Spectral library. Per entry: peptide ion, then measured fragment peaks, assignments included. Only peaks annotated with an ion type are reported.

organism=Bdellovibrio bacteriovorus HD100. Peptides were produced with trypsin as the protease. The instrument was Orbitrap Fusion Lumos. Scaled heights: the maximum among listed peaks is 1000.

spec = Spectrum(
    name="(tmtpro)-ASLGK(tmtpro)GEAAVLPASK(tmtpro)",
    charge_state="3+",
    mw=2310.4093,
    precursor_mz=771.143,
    peak_list={305.213: (63, "tag ion"), 353.724: (54, "y(4)++"), 376.251: (98, "b(1)+"), 451.319: (120, "y(1)+"), 463.283: (47, "b(2)+"), 533.349: (64, "b(5)++"), 538.351: (197, "y(2)+"), 576.366: (52, "b(3)+"), 609.388: (72, "y(3)+"), 626.380: (171, "b(7)++"), 661.899: (267, "b(8)++"), 697.417: (690, "b(9)++"), 706.440: (1000, "y(4)+"), 746.951: (721, "b(10)++"), 803.493: (494, "b(11)++"), 819.525: (229, "y(5)+"), 918.594: (65, "y(6)+"), 989.627: (48, "y(7)+"), 1393.827: (57, "b(9)+"), 1492.897: (77, "b(10)+"), 1605.976: (75, "b(11)+")}
)
Probability: 99%

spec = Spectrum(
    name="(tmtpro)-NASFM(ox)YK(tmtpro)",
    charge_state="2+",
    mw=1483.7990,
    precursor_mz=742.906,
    peak_list={305.215: (61, "tag ion"), 391.263: (60, "a(1)+"), 419.257: (111, "b(1)+"), 451.319: (122, "y(1)+"), 462.301: (44, "a(2)+"), 490.294: (98, "b(2)+"), 577.324: (117, "b(3)+"), 614.384: (116, "y(2)+"), 696.400: (173, "a(4)+"), 697.419: (124, "y(3)-CH4SO+"), 710.907: (1000, "prec-CH4SO++"), 724.395: (153, "b(4)+"), 807.432: (65, "b(5)-CH4SO+"), 844.488: (39, "y(4)-CH4SO+"), 871.426: (52, "b(5)+"), 931.520: (63, "y(5)-CH4SO+"), 970.499: (44, "b(6)-CH4SO+"), 1002.556: (38, "y(6)-CH4SO+"), 1034.499: (38, "b(6)+")}
)
Probability: 99%

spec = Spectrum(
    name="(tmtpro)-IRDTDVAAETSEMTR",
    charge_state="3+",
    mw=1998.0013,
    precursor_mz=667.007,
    peak_list={175.119: (210, "y(1)+"), 259.140: (84, "y(2)-NH3+"), 345.217: (128, "b(3)++"), 390.180: (57, "y(3)-NH3+"), 407.207: (184, "y(3)+"), 418.299: (57, "b(1)+"), 453.254: (1000, "b(5)++"), 502.788: (144, "b(6)++"), 536.250: (59, "y(4)+"), 538.306: (191, "b(7)++"), 573.825: (131, "b(8)++"), 623.281: (150, "y(5)+"), 638.346: (178, "b(9)++"), 661.337: (154, "prec-NH3+++"), 688.868: (89, "b(10)++"), 723.380: (79, "b(11)-H2O++"), 723.882: (86, "b(11)-H2O++ iso1"), 724.326: (294, "y(6)+"), 787.904: (71, "b(12)-H2O++"), 788.402: (106, "b(12)-H2O++ iso1"), 796.909: (126, "b(12)++"), 797.410: (192, "b(12)++ iso1"), 853.370: (184, "y(7)+"), 888.475: (235, "b(5)-NH3+"), 924.408: (242, "y(8)+"), 1094.512: (442, "y(10)+"), 1209.550: (49, "y(11)+"), 1310.587: (76, "y(12)+"), 1425.621: (69, "y(13)+")}
)
Probability: 99%

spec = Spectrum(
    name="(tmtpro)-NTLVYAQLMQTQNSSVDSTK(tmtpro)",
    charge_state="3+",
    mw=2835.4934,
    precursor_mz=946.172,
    peak_list={136.075: (147, "Y immonium"), 200.103: (49, "int. AQ"), 230.113: (67, "int. QT"), 235.107: (55, "int. YA"), 305.214: (52, "tag ion"), 363.166: (169, "int. YAQ"), 419.257: (47, "b(1)+"), 451.319: (245, "y(1)+"), 520.304: (133, "b(2)+"), 552.366: (153, "y(2)+"), 633.388: (383, "b(3)+"), 639.398: (337, "y(3)+"), 732.456: (1000, "b(4)+"), 754.425: (419, "y(4)+"), 853.493: (165, "y(5)+"), 895.519: (365, "b(5)+"), 940.525: (157, "y(6)+"), 966.556: (307, "b(6)+"), 1027.557: (167, "y(7)+"), 1094.614: (366, "b(7)+"), 1124.569: (47, "y(8)-NH3+"), 1141.599: (138, "y(8)+"), 1207.697: (227, "b(8)+"), 1252.633: (48, "y(9)-NH3+"), 1269.658: (51, "y(9)+"), 1338.738: (104, "b(9)+"), 1370.716: (61, "y(10)+"), 1466.797: (51, "b(10)+")}
)
Probability: 99%